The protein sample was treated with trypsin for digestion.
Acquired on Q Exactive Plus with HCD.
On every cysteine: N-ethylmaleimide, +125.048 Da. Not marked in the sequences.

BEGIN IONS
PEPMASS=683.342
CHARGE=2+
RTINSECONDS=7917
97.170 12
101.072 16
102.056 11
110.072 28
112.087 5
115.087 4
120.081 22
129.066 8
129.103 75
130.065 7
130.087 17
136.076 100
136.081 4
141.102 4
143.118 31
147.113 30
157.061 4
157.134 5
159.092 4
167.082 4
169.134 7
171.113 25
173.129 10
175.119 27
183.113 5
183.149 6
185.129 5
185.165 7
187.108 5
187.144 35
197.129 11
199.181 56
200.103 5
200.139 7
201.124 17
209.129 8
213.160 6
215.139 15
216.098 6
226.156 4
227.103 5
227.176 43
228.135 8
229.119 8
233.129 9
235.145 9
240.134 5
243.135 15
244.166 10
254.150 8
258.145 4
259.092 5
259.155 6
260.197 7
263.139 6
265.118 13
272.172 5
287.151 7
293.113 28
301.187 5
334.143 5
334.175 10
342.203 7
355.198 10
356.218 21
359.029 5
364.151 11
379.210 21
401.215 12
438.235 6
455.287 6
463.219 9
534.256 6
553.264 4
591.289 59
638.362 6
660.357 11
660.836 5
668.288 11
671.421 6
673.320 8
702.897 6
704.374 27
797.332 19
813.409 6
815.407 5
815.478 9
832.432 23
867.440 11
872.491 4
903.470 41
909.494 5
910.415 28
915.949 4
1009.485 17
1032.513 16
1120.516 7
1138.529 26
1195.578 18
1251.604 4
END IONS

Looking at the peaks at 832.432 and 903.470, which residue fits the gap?
The distance between the peaks is 71.038, which fits the residue mass of alanine (A), 71.037.

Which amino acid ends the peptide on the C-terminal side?
That is arginine (R).

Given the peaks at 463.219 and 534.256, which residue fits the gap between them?
gap=71.037; residue=alanine (A); residue mass=71.037

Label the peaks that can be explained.
y1 175.119 | y3 379.210 | y5 591.289 | y6 704.374 | y7 832.432 | y8 903.470 | y9 1032.513 | y10 1195.578 | b2 171.113 | b3 334.175 | b4 463.219 | b5 534.256 | y7-NH3 815.407 | a2 143.118 | internal YEA 364.151 | Imm-Q 101.072 | Imm-E 102.056 | Imm-R-NH3 112.087 | Imm-F 120.081 | Imm-Y 136.076

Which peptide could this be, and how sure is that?
1. AVYEAQLPDGFR | 0.99

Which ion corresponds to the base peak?
The ion at m/z 136.076 is Imm-Y, corresponding to the immonium ion of tyrosine.

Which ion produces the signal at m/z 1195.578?
The peak at m/z 1195.578 comes from y10, that is, the last 10 residues (YEAQLPDGFR), charge 1+.

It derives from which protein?
RE02759p (CG8243, Q8SWV3), residues 96 to 107 (shared; other genes: 1).